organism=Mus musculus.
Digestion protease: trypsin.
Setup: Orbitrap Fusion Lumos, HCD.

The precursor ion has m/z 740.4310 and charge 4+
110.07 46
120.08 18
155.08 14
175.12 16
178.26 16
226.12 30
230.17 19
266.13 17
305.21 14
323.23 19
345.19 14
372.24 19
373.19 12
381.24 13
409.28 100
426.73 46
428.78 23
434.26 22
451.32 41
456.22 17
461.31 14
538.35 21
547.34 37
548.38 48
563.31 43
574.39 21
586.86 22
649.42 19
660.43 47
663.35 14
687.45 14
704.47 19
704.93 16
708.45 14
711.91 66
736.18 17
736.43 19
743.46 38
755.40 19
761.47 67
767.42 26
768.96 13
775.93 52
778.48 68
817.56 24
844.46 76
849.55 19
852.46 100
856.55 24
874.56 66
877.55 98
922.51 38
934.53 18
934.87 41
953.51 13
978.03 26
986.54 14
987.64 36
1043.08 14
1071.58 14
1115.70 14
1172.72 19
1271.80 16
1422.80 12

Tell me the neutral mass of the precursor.
2957.695 Da, found by subtracting 1.00728 from the m/z and multiplying the difference by 4.

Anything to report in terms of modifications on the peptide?
Yes, the following: a TMTpro tag on the N-terminus and a TMTpro tag on K20.

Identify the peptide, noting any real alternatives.
[TMTpro]-EILTLLQGVHQGTGFQDIPK[TMTpro]R - 0.99

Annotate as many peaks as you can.
110.07 (imm. H) | 120.08 (imm. F) | 175.12 (y1) | 266.13 (internal HQ) | 305.21 (intact tag) | 409.28 (y4++) | 434.26 (b1) | 547.34 (b2) | 563.31 (y12+++) | 660.43 (b3) | 687.45 (y3-NH3) | 704.47 (y3) | 704.93 (b10++) | 711.91 (y10++) | 736.18 (prec-NH3++++) | 736.43 (prec-NH3++++ isotope) | 743.46 (b4-H2O) | 761.47 (b4) | 767.42 (y11-NH3++) | 768.96 (b11++) | 775.93 (y11++) | 817.56 (y4) | 844.46 (y12++) | 856.55 (b5-H2O) | 874.56 (b5) | 922.51 (y14++) | 978.03 (y15-NH3++) | 986.54 (y15++) | 987.64 (b6) | 1043.08 (y16++) | 1071.58 (b17++) | 1115.70 (b7) | 1172.72 (b8) | 1271.80 (b9) | 1422.80 (y10)